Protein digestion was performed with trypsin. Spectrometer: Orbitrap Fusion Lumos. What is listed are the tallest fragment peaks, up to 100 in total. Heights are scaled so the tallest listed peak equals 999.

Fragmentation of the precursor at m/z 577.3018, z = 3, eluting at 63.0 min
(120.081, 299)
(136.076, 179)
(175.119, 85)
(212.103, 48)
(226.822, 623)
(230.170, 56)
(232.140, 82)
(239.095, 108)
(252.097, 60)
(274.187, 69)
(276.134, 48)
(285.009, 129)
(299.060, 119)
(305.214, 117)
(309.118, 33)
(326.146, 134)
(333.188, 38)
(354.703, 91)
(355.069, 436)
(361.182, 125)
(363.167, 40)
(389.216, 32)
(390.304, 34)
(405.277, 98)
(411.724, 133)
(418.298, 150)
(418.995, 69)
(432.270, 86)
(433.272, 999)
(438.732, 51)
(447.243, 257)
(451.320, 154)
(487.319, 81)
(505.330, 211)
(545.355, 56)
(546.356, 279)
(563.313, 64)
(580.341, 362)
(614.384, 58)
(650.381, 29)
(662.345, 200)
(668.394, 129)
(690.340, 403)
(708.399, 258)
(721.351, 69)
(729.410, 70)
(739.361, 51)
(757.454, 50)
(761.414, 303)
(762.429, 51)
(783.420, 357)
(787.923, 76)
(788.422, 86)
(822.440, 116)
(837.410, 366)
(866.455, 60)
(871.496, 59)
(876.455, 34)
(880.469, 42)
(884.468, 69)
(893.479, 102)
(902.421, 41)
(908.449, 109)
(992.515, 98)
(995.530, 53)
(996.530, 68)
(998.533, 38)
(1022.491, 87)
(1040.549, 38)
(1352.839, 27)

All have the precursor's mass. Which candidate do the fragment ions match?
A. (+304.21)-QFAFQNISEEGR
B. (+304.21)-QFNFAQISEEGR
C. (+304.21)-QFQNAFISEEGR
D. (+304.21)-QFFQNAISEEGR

C, sequence (+304.21)-QFQNAFISEEGR. For the b and y ions, the match counts are 7 for A, 7 for B, 13 for C and 7 for D.

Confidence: 0.90
Matched peaks:
120.081,immonium F
175.119,y1+
232.140,y2+
305.214,whole tag
361.182,y3+
405.277,a1+
433.272,b1+
563.313,b2-NH3+
580.341,b2+
690.340,y6+
708.399,b3+
822.440,b4+
837.410,y7+
876.455,b5-NH3+
893.479,b5+
908.449,y8+
1022.491,y9+
1040.549,b6+
Probable second peptide in the scan: (+304.21)-QIPNNVVSLESAR (3+), giving y3+ 333.188, b2+ 546.356, y6+ 662.345, b4+ 757.454, y7+ 761.414, b5+ 871.496